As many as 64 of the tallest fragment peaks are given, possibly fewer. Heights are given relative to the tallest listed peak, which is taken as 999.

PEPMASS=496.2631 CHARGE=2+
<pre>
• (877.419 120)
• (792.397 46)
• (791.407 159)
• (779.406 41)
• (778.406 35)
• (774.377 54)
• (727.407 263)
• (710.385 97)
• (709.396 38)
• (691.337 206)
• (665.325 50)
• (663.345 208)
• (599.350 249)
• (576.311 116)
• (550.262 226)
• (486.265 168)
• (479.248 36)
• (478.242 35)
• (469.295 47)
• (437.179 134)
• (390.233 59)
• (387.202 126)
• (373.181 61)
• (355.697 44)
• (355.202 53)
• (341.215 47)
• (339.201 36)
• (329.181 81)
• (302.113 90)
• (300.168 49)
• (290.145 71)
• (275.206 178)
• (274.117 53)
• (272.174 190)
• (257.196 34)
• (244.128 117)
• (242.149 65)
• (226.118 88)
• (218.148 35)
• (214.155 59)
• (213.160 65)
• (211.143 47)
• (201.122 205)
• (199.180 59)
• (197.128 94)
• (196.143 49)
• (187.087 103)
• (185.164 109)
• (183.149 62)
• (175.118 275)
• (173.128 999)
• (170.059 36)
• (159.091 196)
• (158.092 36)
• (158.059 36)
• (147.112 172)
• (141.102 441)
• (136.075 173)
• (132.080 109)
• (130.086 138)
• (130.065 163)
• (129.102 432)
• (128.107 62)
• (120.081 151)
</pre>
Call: SLQLLM[Oxidation]DR
Probability correct: 0.99
Modified residues: oxidation on M6
Molecular formula: C41H74N12O14S
Theoretical neutral mass: 990.5168 Da
Precursor error: -5.2 ppm
Cleavages seen: 6 of 7
Source protein: Eukaryotic translation initiation factor 3 subunit H (Eif3h, Q91WK2)
Residues: 242-249
Observed mass: 990.512 Da
Order not shown by the fragments: S1-L2
Matched peaks:
y1-NH3	158.092
a2	173.128
y1	175.118
b2	201.122
y2	290.145
b3	329.181
y3-CH4SO	373.181
y6-H2O²⁺	387.202
y3	437.179
y4-CH4SO	486.265
y4	550.262
y5-CH4SO	599.350
y5	663.345
y6-CH4SO	727.407
y6-NH3	774.377
y6	791.407
Further peaks fit a co-eluting peptide: LWDWDKK (2+), giving y1 147.112, y2 275.206, b2 300.168, y3 390.233, y4 576.311, y5 691.337, y6 877.419

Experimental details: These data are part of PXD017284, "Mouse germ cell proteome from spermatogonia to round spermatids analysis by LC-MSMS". Species sampled: Mus musculus. Sample details: material: male germ cells; fraction: fraction 3. Digestion protease: trypsin. Spectra were recorded on Q Exactive HF using HCD fragmentation.